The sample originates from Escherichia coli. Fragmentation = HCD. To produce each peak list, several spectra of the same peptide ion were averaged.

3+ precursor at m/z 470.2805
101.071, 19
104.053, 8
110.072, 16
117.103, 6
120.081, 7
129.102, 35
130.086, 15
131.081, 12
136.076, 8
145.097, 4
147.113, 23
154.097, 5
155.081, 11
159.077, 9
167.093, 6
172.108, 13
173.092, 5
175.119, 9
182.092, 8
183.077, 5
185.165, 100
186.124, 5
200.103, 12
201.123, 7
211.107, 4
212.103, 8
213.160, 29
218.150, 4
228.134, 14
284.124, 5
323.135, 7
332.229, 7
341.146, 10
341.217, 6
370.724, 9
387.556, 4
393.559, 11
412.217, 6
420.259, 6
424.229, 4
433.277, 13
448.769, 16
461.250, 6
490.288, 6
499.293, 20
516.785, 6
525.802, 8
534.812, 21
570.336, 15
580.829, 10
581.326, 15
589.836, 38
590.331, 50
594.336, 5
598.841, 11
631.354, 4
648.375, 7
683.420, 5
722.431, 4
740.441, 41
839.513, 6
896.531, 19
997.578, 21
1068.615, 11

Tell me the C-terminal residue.
K, that is, lysine.

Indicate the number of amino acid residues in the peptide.
14 residues long.

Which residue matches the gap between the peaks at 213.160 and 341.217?
Gap 128.057: glutamine (Q), residue mass 128.059.

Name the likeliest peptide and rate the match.
IVQATGVGLHTGKK
ID confidence: secure
Alternatives: none

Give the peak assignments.
a2 185.165
y12-NH3^2+ 590.331
y7 740.441
y12-H2O^2+ 589.836
y1-H2O 129.102
b2 213.160
y1 147.113
y10 997.578
y11^2+ 534.812
y10^2+ 499.293
y9 896.531
Q immonium 101.071
H immonium 110.072
y9^2+ 448.769
y1-NH3 130.086
internal VQ 228.134
y4 433.277
internal QA-CO 172.108
internal QA 200.103
internal TG-CO 131.081
y11 1068.615
internal AT-H2O 155.081
y12^2+ 598.841
internal TG 159.077
y7^2+ 370.724
y11-H2O^2+ 525.802
y13^2+ 648.375
y3 332.229
b3 341.217
y8^2+ 420.259
y10-H2O^2+ 490.288
internal AT 173.092
y6 683.420
internal GK 186.124
internal HTGK 424.229
internal AT-CO 145.097
y7-H2O 722.431

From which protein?
UDP-3-O-acyl-N-acetylglucosamine deacetylase (lpxC, P0A725), residues 10 to 23.

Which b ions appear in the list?
b2 and b3.

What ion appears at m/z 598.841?
The m/z 598.841 peak is y12^2+, meaning the last 12 residues (QATGVGLHTGKK), charge 2+.

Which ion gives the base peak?
That peak, m/z 185.165, is a2: the first 2 residues (IV), charge 1+, minus CO.